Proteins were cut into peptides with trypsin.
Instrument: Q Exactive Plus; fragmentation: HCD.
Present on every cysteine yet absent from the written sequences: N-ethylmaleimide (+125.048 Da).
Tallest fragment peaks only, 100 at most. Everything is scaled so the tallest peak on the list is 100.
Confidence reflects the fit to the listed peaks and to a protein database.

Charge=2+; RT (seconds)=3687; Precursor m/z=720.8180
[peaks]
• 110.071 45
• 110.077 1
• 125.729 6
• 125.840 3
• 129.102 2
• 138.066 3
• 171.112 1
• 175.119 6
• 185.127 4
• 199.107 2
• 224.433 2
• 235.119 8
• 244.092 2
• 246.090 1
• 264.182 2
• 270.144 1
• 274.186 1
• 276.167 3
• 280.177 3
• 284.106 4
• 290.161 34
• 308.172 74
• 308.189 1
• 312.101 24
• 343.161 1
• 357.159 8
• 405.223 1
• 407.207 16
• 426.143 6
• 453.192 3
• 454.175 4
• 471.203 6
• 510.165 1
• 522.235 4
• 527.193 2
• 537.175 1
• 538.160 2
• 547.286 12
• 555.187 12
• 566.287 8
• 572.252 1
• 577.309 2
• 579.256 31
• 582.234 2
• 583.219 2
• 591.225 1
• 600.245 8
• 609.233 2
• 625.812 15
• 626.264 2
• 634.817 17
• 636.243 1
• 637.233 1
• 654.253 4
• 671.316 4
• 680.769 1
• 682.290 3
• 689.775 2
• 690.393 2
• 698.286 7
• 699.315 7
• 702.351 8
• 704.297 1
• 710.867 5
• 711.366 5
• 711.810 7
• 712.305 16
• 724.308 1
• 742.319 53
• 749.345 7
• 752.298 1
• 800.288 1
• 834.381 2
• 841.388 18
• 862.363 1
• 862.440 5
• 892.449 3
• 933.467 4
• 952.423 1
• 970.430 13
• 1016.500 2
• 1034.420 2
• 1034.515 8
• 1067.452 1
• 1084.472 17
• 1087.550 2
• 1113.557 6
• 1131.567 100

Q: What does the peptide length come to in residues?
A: Residue count: 11.

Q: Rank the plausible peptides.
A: CKNEVYGDMTR - near certain

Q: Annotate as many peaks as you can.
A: y1+ at 175.119, y2+ at 276.167, y3+ at 407.207, y4+ at 522.235, y5+ at 579.256, y6+ at 742.319, y7+ at 841.388, y8+ at 970.430, y9+ at 1084.472, b2+ at 357.159, b3+ at 471.203, b4+ at 600.245, b5+ at 699.315, b8+ at 1034.420, y6-H2O+ at 724.308, y8-H2O+ at 952.423, y9-NH3+ at 1067.452, b3-H2O+ at 453.192, b3-NH3+ at 454.175, b4-H2O+ at 582.234, b4-NH3+ at 583.219, b5-NH3+ at 682.290, a4+ at 572.252, a5+ at 671.316, precursor-H2O++ at 711.810, precursor-NH3++ at 712.305, internal NEV at 343.161

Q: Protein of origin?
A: Replication protein A 70 kDa DNA-binding subunit (RPA1, Q24492), residues 559 to 569.

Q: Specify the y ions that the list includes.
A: y1, y2, y3, y4, y5, y6, y7, y8 and y9.

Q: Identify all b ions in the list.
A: b2, b3, b4, b5 and b8.

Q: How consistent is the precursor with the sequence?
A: We calculate m/z 720.8159, so the error is +2.9 ppm.